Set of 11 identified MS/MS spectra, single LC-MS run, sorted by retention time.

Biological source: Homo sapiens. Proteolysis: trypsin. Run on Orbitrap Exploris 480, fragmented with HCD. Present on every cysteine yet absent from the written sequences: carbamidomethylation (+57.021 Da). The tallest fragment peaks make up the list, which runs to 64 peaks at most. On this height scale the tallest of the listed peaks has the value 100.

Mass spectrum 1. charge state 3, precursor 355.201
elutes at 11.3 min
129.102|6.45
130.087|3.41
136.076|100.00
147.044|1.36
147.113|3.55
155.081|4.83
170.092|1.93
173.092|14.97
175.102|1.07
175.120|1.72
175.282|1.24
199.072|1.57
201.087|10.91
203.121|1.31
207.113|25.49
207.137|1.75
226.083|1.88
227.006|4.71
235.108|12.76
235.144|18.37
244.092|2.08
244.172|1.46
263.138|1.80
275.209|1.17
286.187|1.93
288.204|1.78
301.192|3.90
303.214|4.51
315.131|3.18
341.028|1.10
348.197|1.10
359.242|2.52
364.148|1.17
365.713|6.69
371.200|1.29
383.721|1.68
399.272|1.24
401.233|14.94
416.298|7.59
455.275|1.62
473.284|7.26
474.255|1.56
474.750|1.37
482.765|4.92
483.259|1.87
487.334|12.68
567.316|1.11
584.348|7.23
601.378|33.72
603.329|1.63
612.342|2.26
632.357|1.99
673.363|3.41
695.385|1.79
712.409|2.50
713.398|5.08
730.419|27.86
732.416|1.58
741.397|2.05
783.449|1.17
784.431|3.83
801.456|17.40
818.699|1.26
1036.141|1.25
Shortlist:
* VYAENAIRK - 99%
PTMs: none
Bond coverage: 8 of 8
Organism: Homo sapiens
Marked peaks: 129.102 = y1-18, 130.087 = y1-17, 136.076 = immonium Y, 147.113 = y1, 173.092 = internal AE-28, 201.087 = internal AE, 207.113 = internal YA-28, 226.083 = internal EN-18, 235.108 = internal YA, 235.144 = a2, 244.092 = internal EN, 244.172 = y4(2+), 263.138 = b2, 286.187 = y2-17, 301.192 = y5(2+), 303.214 = y2, 315.131 = internal AEN, 364.148 = internal YAE, 365.713 = y6(2+), 399.272 = y3-17, 401.233 = y7(2+), 416.298 = y3, 455.275 = internal NAIR, 474.255 = y8-17(2+), 482.765 = y8(2+), 487.334 = y4, 584.348 = y5-17, 601.378 = y5, 712.409 = y6-18, 713.398 = y6-17, 730.419 = y6, 783.449 = y7-18, 784.431 = y7-17, 801.456 = y7

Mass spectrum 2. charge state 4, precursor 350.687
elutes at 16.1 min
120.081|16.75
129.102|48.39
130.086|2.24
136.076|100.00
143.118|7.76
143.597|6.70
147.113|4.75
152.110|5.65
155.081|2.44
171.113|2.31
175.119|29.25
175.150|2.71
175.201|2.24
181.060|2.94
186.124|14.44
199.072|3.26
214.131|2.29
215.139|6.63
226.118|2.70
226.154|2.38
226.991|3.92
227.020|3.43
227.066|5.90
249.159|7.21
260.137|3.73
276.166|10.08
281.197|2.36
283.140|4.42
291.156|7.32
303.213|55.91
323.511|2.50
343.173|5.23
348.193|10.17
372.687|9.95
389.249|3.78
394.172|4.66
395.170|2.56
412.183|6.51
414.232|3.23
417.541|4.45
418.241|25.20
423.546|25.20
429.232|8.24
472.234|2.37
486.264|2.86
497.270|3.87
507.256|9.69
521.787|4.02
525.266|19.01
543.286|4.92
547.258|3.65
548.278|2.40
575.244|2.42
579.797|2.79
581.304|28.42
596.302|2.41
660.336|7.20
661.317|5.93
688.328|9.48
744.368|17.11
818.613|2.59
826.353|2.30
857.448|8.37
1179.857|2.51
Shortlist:
* IEDGKLYYDKR - 99%
PTMs: none
Bond coverage: 7 of 10
Organism: Homo sapiens
Marked peaks: 136.076 = immonium Y, 143.597 = y2-17(2+), 152.110 = y2(2+), 175.119 = y1, 186.124 = internal GK, 215.139 = a2, 291.156 = y4(2+), 303.213 = y2, 348.193 = y8(3+), 372.687 = y5(2+), 414.232 = internal DGKL, 418.241 = y3, 429.232 = y6(2+), 521.787 = y8(2+), 525.266 = b5-18, 581.304 = y4, 744.368 = y5, 857.448 = y6

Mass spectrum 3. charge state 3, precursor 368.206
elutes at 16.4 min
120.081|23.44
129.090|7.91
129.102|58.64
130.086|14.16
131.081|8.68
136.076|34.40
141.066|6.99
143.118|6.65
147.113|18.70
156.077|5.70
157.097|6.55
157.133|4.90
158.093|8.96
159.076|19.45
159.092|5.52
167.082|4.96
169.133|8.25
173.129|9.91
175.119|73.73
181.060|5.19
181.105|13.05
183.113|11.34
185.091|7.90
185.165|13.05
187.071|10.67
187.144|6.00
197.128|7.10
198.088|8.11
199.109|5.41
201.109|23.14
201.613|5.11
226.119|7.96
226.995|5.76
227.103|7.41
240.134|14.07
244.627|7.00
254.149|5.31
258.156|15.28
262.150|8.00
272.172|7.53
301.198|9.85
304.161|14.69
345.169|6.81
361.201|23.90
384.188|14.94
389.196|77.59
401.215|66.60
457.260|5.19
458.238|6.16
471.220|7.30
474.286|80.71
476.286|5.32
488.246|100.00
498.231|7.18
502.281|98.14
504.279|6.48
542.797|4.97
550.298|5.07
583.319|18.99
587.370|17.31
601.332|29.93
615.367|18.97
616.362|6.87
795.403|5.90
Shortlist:
* RTMIISPER - 99%
PTMs: none
Bond coverage: 7 of 8
Organism: Homo sapiens
Marked peaks: 157.097 = internal SP-28, 158.093 = y1-17, 167.082 = internal SP-18, 175.119 = y1, 185.091 = internal SP, 199.109 = internal PE-28, 201.109 = y3(2+), 201.613 = y3(2+) M+1, 227.103 = internal PE, 244.627 = y4(2+), 258.156 = b2, 304.161 = y2, 361.201 = a3, 384.188 = y3-17, 389.196 = b3, 401.215 = y3, 471.220 = y4-17, 474.286 = a4, 488.246 = y4, 502.281 = b4, 583.319 = y5-18, 587.370 = a5, 601.332 = y5, 615.367 = b5

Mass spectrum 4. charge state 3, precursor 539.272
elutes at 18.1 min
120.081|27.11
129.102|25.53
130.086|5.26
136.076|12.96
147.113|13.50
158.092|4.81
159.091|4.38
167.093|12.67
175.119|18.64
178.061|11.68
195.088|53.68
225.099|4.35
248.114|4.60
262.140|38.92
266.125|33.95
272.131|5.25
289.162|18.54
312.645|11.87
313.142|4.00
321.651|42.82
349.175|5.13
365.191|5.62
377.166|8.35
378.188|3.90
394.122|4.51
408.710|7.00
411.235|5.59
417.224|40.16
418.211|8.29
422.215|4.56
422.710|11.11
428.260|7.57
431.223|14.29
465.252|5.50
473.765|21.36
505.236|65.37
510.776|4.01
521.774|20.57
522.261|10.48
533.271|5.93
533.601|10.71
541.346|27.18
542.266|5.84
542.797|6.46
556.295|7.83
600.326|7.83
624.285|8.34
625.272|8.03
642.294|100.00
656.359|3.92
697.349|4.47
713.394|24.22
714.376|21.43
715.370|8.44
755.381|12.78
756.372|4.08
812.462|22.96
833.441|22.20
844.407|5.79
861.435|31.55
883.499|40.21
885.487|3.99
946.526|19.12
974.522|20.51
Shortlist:
* KRWENFIHSENR - 99%
PTMs: none
Bond coverage: 8 of 11
Organism: Homo sapiens
Marked peaks: 120.081 = immonium F, 158.092 = y1-17, 159.091 = immonium W, 175.119 = y1, 225.099 = internal HS, 289.162 = y2, 312.645 = y5-18(2+), 313.142 = y5-17(2+), 321.651 = y5(2+), 349.175 = b5-17(2+), 378.188 = y6(2+), 418.211 = y3, 422.215 = b6-18(2+), 422.710 = b6-17(2+), 431.223 = b6(2+), 505.236 = y4, 533.271 = prec-18(3+), 533.601 = prec-17(3+), 556.295 = b8(2+), 600.326 = b4, 624.285 = y5-18, 625.272 = y5-17, 642.294 = y5, 697.349 = b5-17, 714.376 = b5, 755.381 = y6, 833.441 = a6, 844.407 = b6-17, 861.435 = b6, 946.526 = a7, 974.522 = b7

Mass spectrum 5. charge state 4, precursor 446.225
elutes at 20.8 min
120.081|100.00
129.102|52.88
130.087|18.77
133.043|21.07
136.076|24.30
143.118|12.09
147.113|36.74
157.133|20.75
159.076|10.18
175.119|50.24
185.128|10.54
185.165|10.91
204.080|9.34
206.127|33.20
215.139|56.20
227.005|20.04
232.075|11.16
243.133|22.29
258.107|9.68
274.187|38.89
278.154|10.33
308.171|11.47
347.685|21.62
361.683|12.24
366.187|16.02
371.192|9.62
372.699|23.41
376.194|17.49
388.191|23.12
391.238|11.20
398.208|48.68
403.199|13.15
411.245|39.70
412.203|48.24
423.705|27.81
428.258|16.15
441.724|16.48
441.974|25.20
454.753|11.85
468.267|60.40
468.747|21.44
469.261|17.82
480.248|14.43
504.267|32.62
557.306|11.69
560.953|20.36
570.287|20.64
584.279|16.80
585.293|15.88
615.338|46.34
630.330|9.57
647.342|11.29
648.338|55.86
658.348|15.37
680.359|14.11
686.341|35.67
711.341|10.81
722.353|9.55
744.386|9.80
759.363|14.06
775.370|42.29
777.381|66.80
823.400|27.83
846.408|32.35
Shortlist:
* TGLREEHLACFGHVR - 99%
PTMs: only the fixed ones
Bond coverage: 13 of 14
Organism: Homo sapiens
Marked peaks: 120.081 = immonium F, 133.043 = immonium C(cam), 157.133 = internal LA-28, 159.076 = b2, 175.119 = y1, 185.128 = internal LA, 204.080 = internal AC-28, 206.127 = y3(2+), 232.075 = internal AC, 274.187 = y2, 308.171 = y5(2+), 366.187 = y9(3+), 388.191 = y6(2+), 403.199 = b7-18(2+), 411.245 = y3, 412.203 = b7(2+), 423.705 = y7(2+), 428.258 = b4, 441.724 = prec-18(4+), 441.974 = prec-17(4+), 468.267 = y4, 468.747 = b8(2+), 480.248 = y8(2+), 504.267 = b9(2+), 557.306 = b5, 560.953 = y14(3+), 584.279 = b10(2+), 615.338 = y5, 658.348 = a6, 686.341 = b6, 775.370 = y6, 823.400 = b7, 846.408 = y7

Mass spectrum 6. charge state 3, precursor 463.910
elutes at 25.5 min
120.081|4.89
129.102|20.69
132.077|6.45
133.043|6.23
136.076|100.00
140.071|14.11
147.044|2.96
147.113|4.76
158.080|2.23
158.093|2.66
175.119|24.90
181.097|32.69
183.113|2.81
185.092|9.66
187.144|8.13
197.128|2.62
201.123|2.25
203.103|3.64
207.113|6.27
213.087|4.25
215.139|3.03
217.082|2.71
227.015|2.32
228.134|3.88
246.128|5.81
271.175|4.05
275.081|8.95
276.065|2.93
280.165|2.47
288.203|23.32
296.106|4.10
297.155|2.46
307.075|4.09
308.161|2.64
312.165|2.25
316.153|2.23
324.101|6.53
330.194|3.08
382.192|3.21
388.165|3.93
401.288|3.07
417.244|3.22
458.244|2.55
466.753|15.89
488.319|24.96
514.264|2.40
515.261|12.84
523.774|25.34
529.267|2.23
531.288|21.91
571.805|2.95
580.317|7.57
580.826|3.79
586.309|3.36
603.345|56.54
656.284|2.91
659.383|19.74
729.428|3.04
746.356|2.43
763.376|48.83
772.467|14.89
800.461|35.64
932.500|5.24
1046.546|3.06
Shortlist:
* ETINCLKNEIR - 99%
PTMs: only the fixed ones
Bond coverage: 9 of 10
Organism: Homo sapiens
Marked peaks: 133.043 = immonium C(cam), 158.093 = y1-17, 175.119 = y1, 203.103 = a2, 213.087 = b2-18, 271.175 = y2-17, 288.203 = y2, 330.194 = y5(2+), 388.165 = internal INC, 417.244 = y3, 466.753 = y7(2+), 514.264 = y4-17, 515.261 = y8-17(2+), 523.774 = y8(2+), 531.288 = y4, 571.805 = y9-17(2+), 580.317 = y9(2+), 659.383 = y5, 772.467 = y6, 932.500 = y7, 1046.546 = y8
Likely also present: YCDSILR (2+), giving 324.101 = b2, 401.288 = y3, 488.319 = y4, 603.345 = y5, 763.376 = y6

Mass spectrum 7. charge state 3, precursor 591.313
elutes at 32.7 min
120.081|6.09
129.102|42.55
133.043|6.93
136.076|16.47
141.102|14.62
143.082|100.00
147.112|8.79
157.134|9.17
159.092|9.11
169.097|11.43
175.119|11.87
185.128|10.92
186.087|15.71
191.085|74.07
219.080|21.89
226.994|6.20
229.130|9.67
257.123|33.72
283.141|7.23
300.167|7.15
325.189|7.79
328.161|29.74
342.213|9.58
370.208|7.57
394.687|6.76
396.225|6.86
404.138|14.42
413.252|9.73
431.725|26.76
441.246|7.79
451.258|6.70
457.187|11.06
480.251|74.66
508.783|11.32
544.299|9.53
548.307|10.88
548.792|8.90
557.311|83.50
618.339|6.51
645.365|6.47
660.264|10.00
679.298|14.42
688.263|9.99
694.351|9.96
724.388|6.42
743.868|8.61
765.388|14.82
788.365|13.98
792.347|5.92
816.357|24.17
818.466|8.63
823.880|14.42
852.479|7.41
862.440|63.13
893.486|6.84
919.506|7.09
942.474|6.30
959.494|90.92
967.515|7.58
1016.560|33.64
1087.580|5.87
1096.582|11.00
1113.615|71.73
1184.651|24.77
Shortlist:
* SMGGAAIAPPTSLVEKDK - 90%
PTMs: none
Bond coverage: 8 of 17
Organism: Homo sapiens
Marked peaks: 129.102 = y1-18, 147.112 = y1, 186.087 = internal GGA, 191.085 = a2, 219.080 = b2, 257.123 = internal GGAA, 451.258 = y8-18(2+), 457.187 = b6-18, 508.783 = y9(2+), 548.307 = y10-18(2+), 548.792 = y10-17(2+), 557.311 = y10(2+), 618.339 = y5, 818.466 = y7, 919.506 = y8, 1016.560 = y9, 1096.582 = y10-17, 1113.615 = y10, 1184.651 = y11
Likely also present: KCGWFHPPANEIYR (3+), giving 175.119 = y1, 679.298 = b5, 694.351 = y5, 765.388 = y6, 816.357 = b6, 862.440 = y7, 959.494 = y8

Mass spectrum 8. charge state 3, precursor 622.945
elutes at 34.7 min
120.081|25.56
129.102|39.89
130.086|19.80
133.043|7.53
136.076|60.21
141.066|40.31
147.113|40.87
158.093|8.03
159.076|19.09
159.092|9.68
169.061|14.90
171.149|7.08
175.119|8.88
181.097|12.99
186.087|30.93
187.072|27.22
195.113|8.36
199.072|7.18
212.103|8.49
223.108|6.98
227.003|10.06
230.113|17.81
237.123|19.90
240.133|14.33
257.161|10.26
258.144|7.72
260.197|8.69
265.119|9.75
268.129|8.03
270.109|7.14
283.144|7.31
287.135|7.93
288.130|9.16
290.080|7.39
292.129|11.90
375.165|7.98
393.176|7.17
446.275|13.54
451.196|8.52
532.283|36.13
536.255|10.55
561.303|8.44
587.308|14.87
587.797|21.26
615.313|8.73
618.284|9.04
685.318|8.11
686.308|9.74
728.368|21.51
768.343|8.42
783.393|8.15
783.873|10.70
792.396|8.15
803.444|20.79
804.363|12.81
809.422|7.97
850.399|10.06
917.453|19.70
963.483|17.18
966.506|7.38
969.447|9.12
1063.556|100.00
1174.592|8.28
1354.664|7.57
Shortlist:
* ANFYCELCDKQYQK - 90%
PTMs: only the fixed ones
Bond coverage: 5 of 13
Organism: Homo sapiens
Marked peaks: 120.081 = immonium F, 129.102 = y1-18, 130.086 = y1-17, 133.043 = immonium C(cam), 136.076 = immonium Y, 147.113 = y1, 158.093 = a2, 169.061 = b2-17, 186.087 = b2, 257.161 = y2-18, 258.144 = y2-17, 686.308 = y10(2+), 792.396 = y6-17, 809.422 = y6, 969.447 = y7

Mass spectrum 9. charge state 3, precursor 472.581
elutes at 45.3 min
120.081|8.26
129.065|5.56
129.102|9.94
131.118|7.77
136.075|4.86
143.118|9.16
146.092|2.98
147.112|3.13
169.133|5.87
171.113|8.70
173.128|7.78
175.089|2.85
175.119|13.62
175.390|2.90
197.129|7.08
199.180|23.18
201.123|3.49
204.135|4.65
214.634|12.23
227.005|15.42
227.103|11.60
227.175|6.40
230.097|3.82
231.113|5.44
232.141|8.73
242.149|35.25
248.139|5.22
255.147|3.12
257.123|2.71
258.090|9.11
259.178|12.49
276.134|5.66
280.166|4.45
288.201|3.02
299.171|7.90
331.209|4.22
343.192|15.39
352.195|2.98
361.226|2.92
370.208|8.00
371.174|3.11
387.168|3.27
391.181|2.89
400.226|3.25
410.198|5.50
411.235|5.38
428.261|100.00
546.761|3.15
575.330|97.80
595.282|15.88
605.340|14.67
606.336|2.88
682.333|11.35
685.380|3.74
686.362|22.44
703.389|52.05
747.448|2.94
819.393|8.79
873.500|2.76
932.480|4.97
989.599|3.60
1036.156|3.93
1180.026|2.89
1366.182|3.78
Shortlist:
* LLPCLHSFCLR - 90%
PTMs: only the fixed ones
Bond coverage: 7 of 10
Organism: Homo sapiens
Marked peaks: 120.081 = immonium F, 175.119 = y1, 199.180 = a2, 227.175 = b2, 288.201 = y2, 410.198 = y6(2+), 546.761 = y8(2+), 595.282 = y9(2+), 682.333 = y5, 819.393 = y6, 932.480 = y7

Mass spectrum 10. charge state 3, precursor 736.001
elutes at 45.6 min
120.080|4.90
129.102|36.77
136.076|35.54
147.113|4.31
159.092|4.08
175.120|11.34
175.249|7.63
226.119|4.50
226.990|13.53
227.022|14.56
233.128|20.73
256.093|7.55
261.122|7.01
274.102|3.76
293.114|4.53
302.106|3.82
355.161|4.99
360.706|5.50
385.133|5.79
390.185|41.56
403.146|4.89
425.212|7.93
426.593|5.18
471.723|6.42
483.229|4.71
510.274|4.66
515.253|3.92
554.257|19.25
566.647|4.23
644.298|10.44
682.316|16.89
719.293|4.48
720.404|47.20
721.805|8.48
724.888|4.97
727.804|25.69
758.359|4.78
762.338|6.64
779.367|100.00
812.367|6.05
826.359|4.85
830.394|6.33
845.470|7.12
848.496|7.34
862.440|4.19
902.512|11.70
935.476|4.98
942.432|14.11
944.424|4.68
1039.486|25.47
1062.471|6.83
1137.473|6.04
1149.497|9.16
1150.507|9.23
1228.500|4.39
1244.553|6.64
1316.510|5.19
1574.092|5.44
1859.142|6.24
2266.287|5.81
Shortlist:
* YEIHTWYSSPYPQEYSR - 99%
PTMs: none
Bond coverage: 10 of 16
Organism: Homo sapiens
Marked peaks: 136.076 = immonium Y, 159.092 = immonium W, 175.120 = y1, 226.119 = internal PQ, 233.128 = internal PY-28, 261.122 = internal PY, 293.114 = b2, 355.161 = internal PQE, 390.185 = y6(2+), 425.212 = y3, 471.723 = y7(2+), 554.257 = y4, 644.298 = b5, 682.316 = y5, 762.338 = y6-17, 779.367 = y6, 812.367 = b6-18, 830.394 = b6, 942.432 = y7, 1039.486 = y8, 1062.471 = b8-18, 1149.497 = b9-18, 1150.507 = b9-18 M+1

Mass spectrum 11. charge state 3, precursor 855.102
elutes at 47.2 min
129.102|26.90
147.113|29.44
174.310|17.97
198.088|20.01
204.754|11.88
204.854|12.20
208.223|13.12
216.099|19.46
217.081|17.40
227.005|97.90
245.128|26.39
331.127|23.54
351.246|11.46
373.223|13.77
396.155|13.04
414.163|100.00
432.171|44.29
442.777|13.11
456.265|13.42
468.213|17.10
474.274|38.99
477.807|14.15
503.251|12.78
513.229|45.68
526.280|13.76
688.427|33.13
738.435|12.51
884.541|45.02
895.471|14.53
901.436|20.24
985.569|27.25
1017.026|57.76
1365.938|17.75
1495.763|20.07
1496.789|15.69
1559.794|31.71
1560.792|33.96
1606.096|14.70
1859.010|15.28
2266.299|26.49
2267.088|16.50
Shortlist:
* TDNTVPFKTPSNEM(ox)TPVTIDLVK - 90%
PTMs: oxidation on M14
Bond coverage: 8 of 22
Organism: Homo sapiens
Marked peaks: 129.102 = y1-18, 147.113 = y1, 198.088 = internal NT-18, 216.099 = internal NT, 217.081 = b2, 245.128 = internal PF, 331.127 = b3, 373.223 = internal PFK, 414.163 = b4-18, 432.171 = b4, 442.777 = y8(2+), 513.229 = b5-18, 688.427 = y6, 884.541 = y8, 1017.026 = y18(2+), 1559.794 = y14, 1560.792 = y14 M+1